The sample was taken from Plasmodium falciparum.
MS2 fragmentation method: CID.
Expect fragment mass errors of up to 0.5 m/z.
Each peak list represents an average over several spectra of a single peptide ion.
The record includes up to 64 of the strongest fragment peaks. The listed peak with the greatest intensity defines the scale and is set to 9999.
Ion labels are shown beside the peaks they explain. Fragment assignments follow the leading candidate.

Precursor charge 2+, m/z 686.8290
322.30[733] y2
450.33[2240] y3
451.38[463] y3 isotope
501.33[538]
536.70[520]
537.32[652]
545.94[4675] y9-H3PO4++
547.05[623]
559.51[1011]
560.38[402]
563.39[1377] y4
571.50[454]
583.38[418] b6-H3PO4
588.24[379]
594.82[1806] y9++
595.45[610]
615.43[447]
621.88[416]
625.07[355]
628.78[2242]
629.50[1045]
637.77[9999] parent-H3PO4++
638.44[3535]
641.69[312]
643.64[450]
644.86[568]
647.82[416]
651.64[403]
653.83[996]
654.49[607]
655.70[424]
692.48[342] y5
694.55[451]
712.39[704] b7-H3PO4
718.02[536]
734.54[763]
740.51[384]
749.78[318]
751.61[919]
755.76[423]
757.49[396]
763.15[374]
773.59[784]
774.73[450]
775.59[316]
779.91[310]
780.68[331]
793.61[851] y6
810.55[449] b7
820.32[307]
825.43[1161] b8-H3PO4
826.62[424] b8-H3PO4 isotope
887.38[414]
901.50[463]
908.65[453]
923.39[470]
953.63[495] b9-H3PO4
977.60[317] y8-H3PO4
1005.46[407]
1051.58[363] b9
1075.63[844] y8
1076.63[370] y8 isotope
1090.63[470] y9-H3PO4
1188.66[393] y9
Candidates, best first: {"AILS[Phospho]DTEIQFR": "95%"}
Modified residues: phosphorylation on S4; Intensity explained: 52%; Order taken from the database: A1-I2, S4-D5, F10-R11